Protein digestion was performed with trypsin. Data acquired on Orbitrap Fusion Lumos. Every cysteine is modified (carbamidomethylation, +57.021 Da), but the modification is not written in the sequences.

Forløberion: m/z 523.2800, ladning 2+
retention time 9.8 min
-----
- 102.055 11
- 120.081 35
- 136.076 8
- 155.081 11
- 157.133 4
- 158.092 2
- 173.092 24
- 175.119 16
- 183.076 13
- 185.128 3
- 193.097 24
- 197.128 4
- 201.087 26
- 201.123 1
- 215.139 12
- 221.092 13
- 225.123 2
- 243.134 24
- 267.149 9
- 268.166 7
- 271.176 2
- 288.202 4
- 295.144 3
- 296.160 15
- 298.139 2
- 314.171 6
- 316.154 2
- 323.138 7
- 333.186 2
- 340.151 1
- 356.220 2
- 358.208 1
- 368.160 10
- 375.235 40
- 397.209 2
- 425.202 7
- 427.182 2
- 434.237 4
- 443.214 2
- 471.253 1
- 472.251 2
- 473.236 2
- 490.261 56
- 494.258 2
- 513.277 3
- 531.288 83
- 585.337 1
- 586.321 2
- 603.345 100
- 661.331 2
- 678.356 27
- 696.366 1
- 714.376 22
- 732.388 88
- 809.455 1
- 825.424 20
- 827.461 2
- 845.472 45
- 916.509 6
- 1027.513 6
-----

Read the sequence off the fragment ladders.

Given a precursor m/z of 523.2800 and a charge of 2+, the neutral mass equals 1044.545 Da.

y series | from C-terminus | start H2O + H+ (19.018):
y1 175.119: +156.101 = R
y2 288.202: +113.083 = L/I
y3 375.235: +87.033 = S
y4 490.261: +115.026 = D
y5 603.345: +113.084 = L/I
y6 732.388: +129.043 = E
y7 845.472: +113.084 = L/I
y8 916.509: +71.037 = A
From the end of the y ladder to the whole peptide (MH+): 129.04 = E

From the N-terminus, the b series, with one proton (1.007) as its origin:
b2 201.087: +200.080 = a gap that fits A + E (order open)
b3 314.171: +113.084 = L/I
b4 443.214: +129.043 = E

We match the spectrum to EALELDSIR, calculated mass 1044.545 Da. The mass differences alone cannot distinguish L from I.

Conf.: firm
Peak annotations: 102.055 = a(1) | 157.133 = int AL-CO | 158.092 = y(1)-NH3 | 173.092 = a(2) | 175.119 = y(1) | 183.076 = b(2)-H2O | 185.128 = int AL | 201.087 = b(2) | 201.123 = int SI | 215.139 = int LE-CO | 225.123 = int LE-H2O | 243.134 = int LE | 271.176 = y(2)-NH3 | 288.202 = y(2) | 296.160 = b(3)-H2O | 314.171 = b(3) | 356.220 = int LEL | 358.208 = y(3)-NH3 | 375.235 = y(3) | 425.202 = b(4)-H2O | 443.214 = b(4) | 472.251 = y(4)-H2O | 473.236 = y(4)-NH3 | 490.261 = y(4) | 585.337 = y(5)-H2O | 586.321 = y(5)-NH3 | 603.345 = y(5) | 714.376 = y(6)-H2O | 732.388 = y(6) | 827.461 = y(7)-H2O | 845.472 = y(7) | 916.509 = y(8)